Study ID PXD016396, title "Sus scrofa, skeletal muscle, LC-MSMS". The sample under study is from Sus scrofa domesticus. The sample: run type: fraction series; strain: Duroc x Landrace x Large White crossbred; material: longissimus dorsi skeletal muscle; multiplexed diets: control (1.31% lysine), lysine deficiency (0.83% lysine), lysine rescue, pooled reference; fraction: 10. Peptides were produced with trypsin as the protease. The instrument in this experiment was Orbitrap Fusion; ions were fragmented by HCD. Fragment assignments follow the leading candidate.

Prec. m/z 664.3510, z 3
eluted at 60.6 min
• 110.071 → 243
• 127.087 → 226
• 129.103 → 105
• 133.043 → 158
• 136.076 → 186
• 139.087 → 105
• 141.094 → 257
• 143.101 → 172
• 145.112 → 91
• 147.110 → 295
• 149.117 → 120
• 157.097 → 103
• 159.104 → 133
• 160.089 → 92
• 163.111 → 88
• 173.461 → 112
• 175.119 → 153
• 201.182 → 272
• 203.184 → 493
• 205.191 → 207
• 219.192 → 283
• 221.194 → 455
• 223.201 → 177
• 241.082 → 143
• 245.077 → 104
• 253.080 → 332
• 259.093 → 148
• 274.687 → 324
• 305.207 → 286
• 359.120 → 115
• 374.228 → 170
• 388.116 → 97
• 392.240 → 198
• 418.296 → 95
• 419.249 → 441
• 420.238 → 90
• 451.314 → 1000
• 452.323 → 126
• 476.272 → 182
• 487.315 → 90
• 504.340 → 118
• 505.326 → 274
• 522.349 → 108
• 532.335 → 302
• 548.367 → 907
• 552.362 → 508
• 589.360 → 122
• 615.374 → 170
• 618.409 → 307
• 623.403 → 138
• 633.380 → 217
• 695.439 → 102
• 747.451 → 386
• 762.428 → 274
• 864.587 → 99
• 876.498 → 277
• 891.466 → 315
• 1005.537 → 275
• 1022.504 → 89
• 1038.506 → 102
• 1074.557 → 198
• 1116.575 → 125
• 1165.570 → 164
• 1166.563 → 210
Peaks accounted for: y1 = 451.314, y2 = 548.367, y2 2+ = 274.687, y3 = 695.439, b1 = 392.240, b2 = 505.326, b3 = 618.409, b4 = 747.451, b5 = 876.498, b6 = 1005.537, b7 = 1165.570, b2-H2O = 487.315, imm. C(cam) = 133.043
Peptide: (+304.21)-SILEEEC(+57.02)MFPK(+304.21), firm
Error: -2.7 ppm
Explained intensity: 31%
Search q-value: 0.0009
Neutral mass: 1990.031 Da
Termini: one end was not made by the enzyme
Stretches of unproven order: none